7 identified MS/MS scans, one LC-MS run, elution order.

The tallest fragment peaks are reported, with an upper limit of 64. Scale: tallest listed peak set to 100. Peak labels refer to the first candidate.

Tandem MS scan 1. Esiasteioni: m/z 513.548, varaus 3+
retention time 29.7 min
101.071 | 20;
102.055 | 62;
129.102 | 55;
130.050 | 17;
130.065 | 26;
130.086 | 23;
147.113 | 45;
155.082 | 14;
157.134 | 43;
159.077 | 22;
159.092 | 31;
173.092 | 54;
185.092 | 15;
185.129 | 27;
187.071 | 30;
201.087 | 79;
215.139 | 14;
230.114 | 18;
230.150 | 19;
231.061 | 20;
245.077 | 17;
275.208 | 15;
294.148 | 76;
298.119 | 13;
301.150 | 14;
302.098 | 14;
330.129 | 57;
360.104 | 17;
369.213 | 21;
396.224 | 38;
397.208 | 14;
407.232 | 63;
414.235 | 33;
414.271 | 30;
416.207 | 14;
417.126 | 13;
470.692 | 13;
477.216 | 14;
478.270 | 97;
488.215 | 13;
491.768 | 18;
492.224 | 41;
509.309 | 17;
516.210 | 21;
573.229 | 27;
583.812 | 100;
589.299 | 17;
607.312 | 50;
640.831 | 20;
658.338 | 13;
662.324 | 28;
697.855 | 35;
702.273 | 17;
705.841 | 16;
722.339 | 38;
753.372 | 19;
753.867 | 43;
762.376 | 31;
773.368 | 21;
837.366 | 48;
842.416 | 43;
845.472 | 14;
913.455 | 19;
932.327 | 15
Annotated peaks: 147.113 y(1) +K | 294.148 y(2) +M[Oxidation] | 407.232 y(3) +I | 478.270 y(4) +A | 607.312 y(5) +E | 722.339 y(6) +D | 837.366 y(7) +D | 201.087 b(2) +AE | 330.129 b(3) +E | 516.210 b(4) +W | 573.229 b(5) +G | 702.273 b(6) +E | 932.327 b(8) +DD | 129.102 y(1)-H2O | 130.086 y(1)-NH3 | 230.150 y(2)-CH4SO | 414.271 y(4)-CH4SO | 589.299 y(5)-H2O | 658.338 y(6)-CH4SO | 773.368 y(7)-CH4SO | 173.092 a(2) | 488.215 a(4) | 302.098 internal GED | 360.104 internal EDD | 417.126 internal GEDD | 102.055 imm E | 159.092 imm W
Putative IDs:
#1 AEEWGEDDEAIM[Oxidation]K	99%
Calculated mass: 1537.6243 Da | Bonds covered: 11 of 12

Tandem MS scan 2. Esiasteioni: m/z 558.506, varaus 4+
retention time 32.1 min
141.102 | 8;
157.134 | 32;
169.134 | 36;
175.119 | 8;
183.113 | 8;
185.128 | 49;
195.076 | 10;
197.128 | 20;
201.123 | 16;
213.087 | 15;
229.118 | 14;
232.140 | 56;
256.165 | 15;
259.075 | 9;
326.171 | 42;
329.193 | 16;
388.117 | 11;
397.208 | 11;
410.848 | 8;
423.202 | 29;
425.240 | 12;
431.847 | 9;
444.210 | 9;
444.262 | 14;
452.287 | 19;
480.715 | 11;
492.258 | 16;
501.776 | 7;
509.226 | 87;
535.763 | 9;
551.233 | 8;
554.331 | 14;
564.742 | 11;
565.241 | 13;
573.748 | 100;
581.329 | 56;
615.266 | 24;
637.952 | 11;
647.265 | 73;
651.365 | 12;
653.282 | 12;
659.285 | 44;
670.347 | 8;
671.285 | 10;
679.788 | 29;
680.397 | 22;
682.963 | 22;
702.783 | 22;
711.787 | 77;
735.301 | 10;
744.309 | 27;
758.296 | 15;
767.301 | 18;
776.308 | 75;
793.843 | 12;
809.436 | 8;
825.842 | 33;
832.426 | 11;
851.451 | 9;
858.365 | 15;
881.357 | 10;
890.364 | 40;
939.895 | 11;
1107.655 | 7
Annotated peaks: 175.119 y(1) +R | 232.140 y(2) +G | 423.202 y(7)++ | 480.715 y(8)++ +D | 509.226 y(9)++ +G | 573.748 y(10)++ +E | 647.265 y(11)++ +M[Oxidation] | 431.847 y(11)+++ | 711.787 y(12)++ +E | 776.308 y(13)++ +E | 825.842 y(14)++ +V | 890.364 y(15)++ +E | 939.895 y(16)++ +V | 659.285 y(17)+++ +P | 682.963 y(18)+++ +A | 185.128 b(2) +LA | 256.165 b(3) +A | 452.287 b(5) +PV | 581.329 b(6) +E | 680.397 b(7) +V | 809.436 b(8) +E | 564.742 y(10)-H2O++ | 615.266 y(11)-CH4SO++ | 679.788 y(12)-CH4SO++ | 702.783 y(12)-H2O++ | 744.309 y(13)-CH4SO++ | 767.301 y(13)-H2O++ | 793.843 y(14)-CH4SO++ | 858.365 y(15)-CH4SO++ | 881.357 y(15)-H2O++ | 157.134 a(2) | 169.134 internal PV-CO | 197.128 internal PV | 201.123 internal VE-CO | 229.118 internal VE | 326.171 internal PVE | 397.208 internal APVE | 425.240 internal PVEV | 565.241 y(10)-H2O++ isotope
Putative IDs:
#1 LAAPVEVEEM[Oxidation]EGDNNRNDGR	99%
Calculated mass: 2229.9920 Da | Bonds covered: 14 of 19

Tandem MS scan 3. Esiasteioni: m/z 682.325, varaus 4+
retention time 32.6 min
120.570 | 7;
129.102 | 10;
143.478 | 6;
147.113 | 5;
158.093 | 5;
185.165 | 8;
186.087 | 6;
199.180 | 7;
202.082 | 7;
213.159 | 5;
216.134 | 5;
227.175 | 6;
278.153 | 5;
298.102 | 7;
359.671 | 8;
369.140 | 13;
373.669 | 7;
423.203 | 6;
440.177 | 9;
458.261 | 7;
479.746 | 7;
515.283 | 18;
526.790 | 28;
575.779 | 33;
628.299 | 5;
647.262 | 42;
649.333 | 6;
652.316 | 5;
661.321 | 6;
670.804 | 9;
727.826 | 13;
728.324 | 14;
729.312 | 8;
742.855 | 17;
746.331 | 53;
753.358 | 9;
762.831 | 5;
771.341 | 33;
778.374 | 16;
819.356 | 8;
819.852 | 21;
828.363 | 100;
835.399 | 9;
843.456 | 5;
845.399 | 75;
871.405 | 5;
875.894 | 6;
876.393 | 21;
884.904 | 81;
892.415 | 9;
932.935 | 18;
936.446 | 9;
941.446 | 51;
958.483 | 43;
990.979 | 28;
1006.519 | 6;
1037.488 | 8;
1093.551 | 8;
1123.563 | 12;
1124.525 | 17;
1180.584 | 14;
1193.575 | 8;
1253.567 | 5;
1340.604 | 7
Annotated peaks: 147.113 y(1) +K | 278.153 y(2) +M | 649.333 y(5) +ENK | 778.374 y(6) +E | 835.399 y(7) +G | 936.446 y(8) +T | 1037.488 y(9) +T | 1124.525 y(10) +S | 1253.567 y(11) +E | 1340.604 y(12) +S | 670.804 y(12)++ | 727.826 y(13)++ +N | 771.341 y(14)++ +S | 828.363 y(15)++ +N | 884.904 y(16)++ +L | 941.446 y(17)++ +I | 990.979 y(18)++ +V | 216.134 b(2) +SK | 647.262 b(6) | 746.331 b(7) +V | 373.669 b(7)++ | 845.399 b(8) +V | 423.203 b(8)++ | 958.483 b(9) +I | 479.746 b(9)++ | 129.102 y(1)-H2O | 762.831 y(14)-NH3++ | 819.356 y(15)-H2O++ | 819.852 y(15)-NH3++ | 875.894 y(16)-H2O++ | 876.393 y(16)-NH3++ | 932.935 y(17)-NH3++ | 728.324 b(7)-H2O | 729.312 b(7)-NH3 | 185.165 internal VI-CO | 199.180 internal IL-CO | 202.082 internal SN | 213.159 internal VI | 227.175 internal IL
Putative IDs:
#1 SKDSNDVVILNSNSESTTGEENKMK	99%
Calculated mass: 2725.2712 Da | Bonds covered: 18 of 24

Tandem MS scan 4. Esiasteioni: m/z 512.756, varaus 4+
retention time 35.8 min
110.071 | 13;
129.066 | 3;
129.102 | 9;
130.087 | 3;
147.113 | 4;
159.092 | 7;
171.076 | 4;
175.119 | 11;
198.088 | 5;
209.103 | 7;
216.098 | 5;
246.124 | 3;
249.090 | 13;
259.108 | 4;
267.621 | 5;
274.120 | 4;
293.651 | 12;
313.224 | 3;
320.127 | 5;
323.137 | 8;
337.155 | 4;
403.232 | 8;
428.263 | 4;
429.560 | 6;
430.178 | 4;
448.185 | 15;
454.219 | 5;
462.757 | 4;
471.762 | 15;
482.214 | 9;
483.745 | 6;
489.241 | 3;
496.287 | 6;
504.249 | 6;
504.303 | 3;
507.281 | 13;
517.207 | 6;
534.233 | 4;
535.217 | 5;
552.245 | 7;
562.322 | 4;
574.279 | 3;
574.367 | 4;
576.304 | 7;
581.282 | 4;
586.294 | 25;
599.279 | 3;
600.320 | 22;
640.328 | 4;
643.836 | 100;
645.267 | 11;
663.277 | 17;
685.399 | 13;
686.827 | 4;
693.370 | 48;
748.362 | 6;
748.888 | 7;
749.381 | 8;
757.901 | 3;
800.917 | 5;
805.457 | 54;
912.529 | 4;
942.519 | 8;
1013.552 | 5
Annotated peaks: 175.119 y(1) +R | 805.457 y(6) | 403.232 y(6)++ | 942.519 y(7) +H | 471.762 y(7)++ | 1013.552 y(8) +A | 507.281 y(8)++ | 600.320 y(9)++ +W | 643.836 y(10)++ +S | 429.560 y(10)+++ | 693.370 y(11)++ +V | 800.917 y(13)++ +SQ | 249.090 b(2) +M[Oxidation]T | 320.127 b(3) +A | 448.185 b(4) +Q | 535.217 b(5) +S | 663.277 b(6) +Q | 462.757 y(7)-H2O++ | 748.888 y(12)-NH3++ | 430.178 b(4)-H2O | 517.207 b(5)-H2O | 599.279 b(6)-CH4SO | 645.267 b(6)-H2O | 198.088 internal QS-H2O | 209.103 internal AH | 216.098 internal QS | 246.124 internal SW-CO | 274.120 internal SW | 482.214 internal SWAH | 110.071 imm H | 159.092 imm W
Putative IDs:
#1 M[Oxidation]TAQSQVSWAHPEYIKR	99%
Calculated mass: 2046.9945 Da | Bonds covered: 11 of 16

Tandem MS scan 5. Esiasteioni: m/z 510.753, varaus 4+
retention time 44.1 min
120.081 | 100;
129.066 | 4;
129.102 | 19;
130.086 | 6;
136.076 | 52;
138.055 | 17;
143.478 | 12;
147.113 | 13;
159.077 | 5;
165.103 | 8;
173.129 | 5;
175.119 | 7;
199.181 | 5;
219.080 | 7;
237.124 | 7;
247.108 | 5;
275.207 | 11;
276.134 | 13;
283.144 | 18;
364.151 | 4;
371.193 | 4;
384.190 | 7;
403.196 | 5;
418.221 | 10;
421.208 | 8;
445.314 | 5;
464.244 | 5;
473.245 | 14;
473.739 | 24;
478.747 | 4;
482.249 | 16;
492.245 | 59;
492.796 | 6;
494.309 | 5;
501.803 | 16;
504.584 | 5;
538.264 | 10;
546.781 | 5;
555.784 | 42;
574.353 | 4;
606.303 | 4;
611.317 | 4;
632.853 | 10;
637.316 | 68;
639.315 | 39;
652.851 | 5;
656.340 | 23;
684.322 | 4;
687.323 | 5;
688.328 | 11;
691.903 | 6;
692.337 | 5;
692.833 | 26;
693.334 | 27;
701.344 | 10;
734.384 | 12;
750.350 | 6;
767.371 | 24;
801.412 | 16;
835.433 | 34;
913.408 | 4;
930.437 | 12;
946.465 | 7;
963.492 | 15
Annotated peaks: 147.113 y(1) +K | 275.207 y(2) +K | 445.314 y(4) +AV | 574.353 y(5) +E | 734.384 y(6) +C[Carbamidomethyl] | 835.433 y(7) +T | 418.221 y(7)++ | 963.492 y(8) +Q | 482.249 y(8)++ | 555.784 y(9)++ +F | 637.316 y(10)++ +Y | 701.344 y(11)++ +Q | 421.208 b(3) +KYE | 492.245 b(4) +A | 639.315 b(5) +F | 767.371 b(6) +Q | 384.190 b(6)++ | 930.437 b(7) +Y | 129.102 y(1)-H2O | 130.086 y(1)-NH3 | 946.465 y(8)-NH3 | 473.245 y(8)-H2O++ | 473.739 y(8)-NH3++ | 546.781 y(9)-H2O++ | 692.337 y(11)-H2O++ | 692.833 y(11)-NH3++ | 403.196 b(3)-H2O | 750.350 b(6)-NH3 | 913.408 b(7)-NH3 | 611.317 a(5) | 276.134 internal FQ | 364.151 internal YEA | 120.081 imm F | 136.076 imm Y | 693.334 y(11)-NH3++ isotope
Putative IDs:
#1 KYEAFQYFQTC[Carbamidomethyl]EAVKK	99%
Calculated mass: 2038.9822 Da | Bonds covered: 12 of 15

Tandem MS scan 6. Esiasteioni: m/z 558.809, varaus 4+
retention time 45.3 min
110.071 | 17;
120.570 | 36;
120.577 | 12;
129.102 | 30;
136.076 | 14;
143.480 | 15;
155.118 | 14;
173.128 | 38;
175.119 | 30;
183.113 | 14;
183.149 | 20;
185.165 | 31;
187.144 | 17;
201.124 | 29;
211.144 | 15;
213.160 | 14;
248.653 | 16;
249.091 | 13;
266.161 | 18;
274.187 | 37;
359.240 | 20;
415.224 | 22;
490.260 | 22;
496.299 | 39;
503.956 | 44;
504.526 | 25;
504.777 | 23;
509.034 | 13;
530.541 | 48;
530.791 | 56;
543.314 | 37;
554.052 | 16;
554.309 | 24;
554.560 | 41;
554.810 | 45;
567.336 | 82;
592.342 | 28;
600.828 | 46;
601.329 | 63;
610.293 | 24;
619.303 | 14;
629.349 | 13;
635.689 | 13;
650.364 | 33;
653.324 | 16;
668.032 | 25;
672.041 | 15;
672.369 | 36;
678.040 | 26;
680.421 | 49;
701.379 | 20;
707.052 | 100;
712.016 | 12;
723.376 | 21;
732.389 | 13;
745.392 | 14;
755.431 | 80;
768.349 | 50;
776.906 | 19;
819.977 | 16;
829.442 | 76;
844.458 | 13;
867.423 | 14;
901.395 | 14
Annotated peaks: 175.119 y(1) +R | 359.240 y(3) +AL | 496.299 y(4) +H | 248.653 y(4)++ | 567.336 y(5) +A | 680.421 y(6) +L | 543.314 y(9)++ +YNK | 600.828 y(10)++ +D | 650.364 y(11)++ +V | 755.431 y(13)++ +PL | 503.956 y(13)+++ | 592.342 y(15)+++ +HK | 678.040 y(17)+++ +QE | 707.052 y(18)+++ +S | 530.541 y(18)++++ | 201.124 b(2) +LS | 723.376 b(6) | 776.906 b(13)++ | 183.113 b(2)-H2O | 173.128 a(2) | 554.309 precursor-H2O++++ | 554.560 precursor-NH3++++ | 183.149 internal PL-CO | 185.165 internal LV-CO | 211.144 internal PL | 213.160 internal LV | 266.161 internal HK | 110.071 imm H | 136.076 imm Y | 530.791 y(18)++++ isotope | 554.810 precursor-NH3++++ isotope | 601.329 y(10)++ isotope
Putative IDs:
#1 LSQEHKPLVDYNKLAHALR	99%
Calculated mass: 2231.2175 Da | Bonds covered: 12 of 18

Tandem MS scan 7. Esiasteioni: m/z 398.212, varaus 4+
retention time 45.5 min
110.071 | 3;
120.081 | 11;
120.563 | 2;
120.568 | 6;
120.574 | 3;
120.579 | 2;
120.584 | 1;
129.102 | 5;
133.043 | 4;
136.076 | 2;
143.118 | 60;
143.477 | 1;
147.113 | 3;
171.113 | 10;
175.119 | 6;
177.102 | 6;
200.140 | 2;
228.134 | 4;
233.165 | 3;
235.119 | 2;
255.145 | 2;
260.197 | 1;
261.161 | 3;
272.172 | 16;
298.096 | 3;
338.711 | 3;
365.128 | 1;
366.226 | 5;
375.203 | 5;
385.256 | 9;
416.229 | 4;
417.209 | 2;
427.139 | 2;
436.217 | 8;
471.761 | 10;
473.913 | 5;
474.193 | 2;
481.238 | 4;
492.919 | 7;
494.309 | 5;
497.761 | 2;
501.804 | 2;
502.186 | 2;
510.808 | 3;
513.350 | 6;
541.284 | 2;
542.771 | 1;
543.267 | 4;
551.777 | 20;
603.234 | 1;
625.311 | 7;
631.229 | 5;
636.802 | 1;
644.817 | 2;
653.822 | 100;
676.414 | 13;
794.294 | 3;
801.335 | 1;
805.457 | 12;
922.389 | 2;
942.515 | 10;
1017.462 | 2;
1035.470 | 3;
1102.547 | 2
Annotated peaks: 175.119 y(1) +R | 272.172 y(2) +P | 385.256 y(3) +L | 513.350 y(4) +K | 676.414 y(5) +Y | 338.711 y(5)++ | 805.457 y(6) +E | 942.515 y(7) +H | 471.761 y(7)++ | 1102.547 y(8) +C[Carbamidomethyl] | 551.777 y(8)++ | 625.311 y(9)++ +F | 417.209 y(9)+++ | 653.822 y(10)++ +G | 436.217 y(10)+++ | 473.913 y(11)+++ +I | 492.919 y(12)+++ +G | 171.113 b(2) +IG | 255.145 y(2)-NH3 | 542.771 y(8)-H2O++ | 543.267 y(8)-NH3++ | 644.817 y(10)-H2O++ | 143.118 a(2) | 228.134 internal GIG | 298.096 internal C[Carbamidomethyl]H | 365.128 internal GFC[Carbamidomethyl] | 375.203 internal GIGF | 427.139 internal C[Carbamidomethyl]HE | 502.186 internal GFC[Carbamidomethyl]H | 110.071 imm H | 120.081 imm F | 133.043 imm C(cam) | 136.076 imm Y
Putative IDs:
#1 IGIGFC[Carbamidomethyl]HEYKLPR	99%
Calculated mass: 1588.8184 Da | Bonds covered: 12 of 12

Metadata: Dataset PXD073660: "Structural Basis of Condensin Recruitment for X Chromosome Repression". Sample: Caenorhabditis elegans. The study asks how the C. elegans dosage compensation condensin IDC is recruited to the X chromosomes and identifies SDC-3 as an adaptor binding the DPY-27 elbow. Purified recombinant condensin IDC subcomplexes and SDC-3 fragments were cross-linked with BS3 and analysed by cross-linking mass spectrometry to support cryo-EM structural modelling. Recorded for this sample: treatment: BS3 cross-linking; dose: 0.5 mM BS3; extract: in-gel trypsin digest of cross-linked bands. Digestion was done with trypsin. The mass spectrometer was Orbitrap Ascend.